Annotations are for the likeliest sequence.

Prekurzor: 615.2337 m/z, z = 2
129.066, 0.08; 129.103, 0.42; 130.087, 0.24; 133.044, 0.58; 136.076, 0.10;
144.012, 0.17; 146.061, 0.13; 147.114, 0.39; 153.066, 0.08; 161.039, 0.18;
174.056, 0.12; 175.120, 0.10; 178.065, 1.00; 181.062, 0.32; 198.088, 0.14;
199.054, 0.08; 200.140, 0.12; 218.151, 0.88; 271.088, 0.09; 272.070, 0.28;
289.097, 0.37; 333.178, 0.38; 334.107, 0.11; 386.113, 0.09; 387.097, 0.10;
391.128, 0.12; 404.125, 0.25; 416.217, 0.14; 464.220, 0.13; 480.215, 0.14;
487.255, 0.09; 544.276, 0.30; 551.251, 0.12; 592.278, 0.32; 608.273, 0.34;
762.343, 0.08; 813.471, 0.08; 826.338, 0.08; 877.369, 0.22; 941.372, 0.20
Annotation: 147.114: y1, 218.151: y2, 333.178: y3, 480.215: y4, 551.251: y5, 608.273: y6, 826.338: y7, 941.372: y8, 289.097: b2, 404.125: b3, 129.103: y1-H2O, 130.087: y1-NH3, 200.140: y2-H2O, 416.217: y4-CH4SO, 487.255: y5-CH4SO, 544.276: y6-CH4SO, 762.343: y7-CH4SO, 877.369: y8-CH4SO, 271.088: b2-H2O, 272.070: b2-NH3, 386.113: b3-H2O, 387.097: b3-NH3, 133.044: a1, 129.066: int. GA, 334.107: int. DW[+31.9898], 391.128: int. DW[+31.9898]G
ID: C[+57.0215]QDW[+31.9898]GAM[+15.9949]DAK
Confidence: 0.90
Mods: carbamidomethylation on C1, dioxidation on W4 and oxidation on M7
Elemental formula: C48H72N14O20S2
Calculated mass: 1228.4489 Da
Intensity explained: 68%
Species: Homo sapiens
Order not fixed by the main ion series: C1-Q2

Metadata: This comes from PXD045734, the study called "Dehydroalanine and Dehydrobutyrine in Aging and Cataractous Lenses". Species: Homo sapiens. Recorded for this sample: material: lens fiber cells; extract: urea-insoluble fraction. Protein digestion was performed with trypsin. Tandem mass spectra were obtained on Q Exactive by means of HCD fragmentation.